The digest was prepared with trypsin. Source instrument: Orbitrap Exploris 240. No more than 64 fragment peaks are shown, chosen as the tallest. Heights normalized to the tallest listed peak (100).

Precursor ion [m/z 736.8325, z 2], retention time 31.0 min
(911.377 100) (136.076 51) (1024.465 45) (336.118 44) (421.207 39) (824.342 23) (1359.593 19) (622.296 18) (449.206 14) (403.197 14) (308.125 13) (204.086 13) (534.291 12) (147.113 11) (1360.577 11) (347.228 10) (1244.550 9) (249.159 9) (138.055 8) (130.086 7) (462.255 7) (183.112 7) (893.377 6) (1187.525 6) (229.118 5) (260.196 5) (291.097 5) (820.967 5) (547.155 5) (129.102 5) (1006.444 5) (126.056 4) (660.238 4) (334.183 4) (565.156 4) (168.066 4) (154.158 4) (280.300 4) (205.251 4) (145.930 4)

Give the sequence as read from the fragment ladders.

The 2+ precursor ion, m/z 736.8325, has neutral mass 1471.650 Da.

Reading from the C-terminal end, the y series starts at water plus a proton (19.018):
y1 147.113: +128.095 = K
y2 260.196: +113.083 = L/I
y3 347.228: +87.032 = S
y4 462.255: +115.027 = D
y5 622.296: +160.041 = C(+57.02)
y7 824.342: +202.046 = perhaps D + S (order unknown)
y8 911.377: +87.035 = S
y9 1024.465: +113.088 = L/I
y10 1187.525: +163.060 = Y
y11 1244.550: +57.025 = G
y12 1359.593: +115.043 = a mass that would fit D
MH+ exceeds the last y ion by 113.06, corresponding to L/I

b series, N-terminal end first, starting from the mass of a proton (1.007):
b2 229.118: +228.111 = perhaps D + L/I, or E + V, or M + P (order unknown)
b4 449.206: +220.088 = perhaps G + Y (order unknown)

What the steps support is L<115.043>GYLS<202.046>C[+57.0215]DSLK; they leave the rest open. Read L as L or I.

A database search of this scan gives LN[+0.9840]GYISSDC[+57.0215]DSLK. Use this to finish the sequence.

N[+0.9840] weighs 115.027, for the gap of 115.043.
SD weighs 202.059, for the gap of 202.046.
Whole peptide: calculated 1471.650 Da, measured 1471.650.

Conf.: secure, 99%
Matched peaks: y1-18 at 129.102 | y1-17 at 130.086 | Imm-Y at 136.076 | y1 at 147.113 | b2 at 229.118 | y2 at 260.196 | int(N[+0.9840]GY) at 336.118 | y3 at 347.228 | a4 at 421.207 | b4 at 449.206 | y4 at 462.255 | y5 at 622.296 | y7 at 824.342 | y8-18 at 893.377 | y8 at 911.377 | y9-18 at 1006.444 | y9 at 1024.465 | y10 at 1187.525 | y11 at 1244.550 | y12 at 1359.593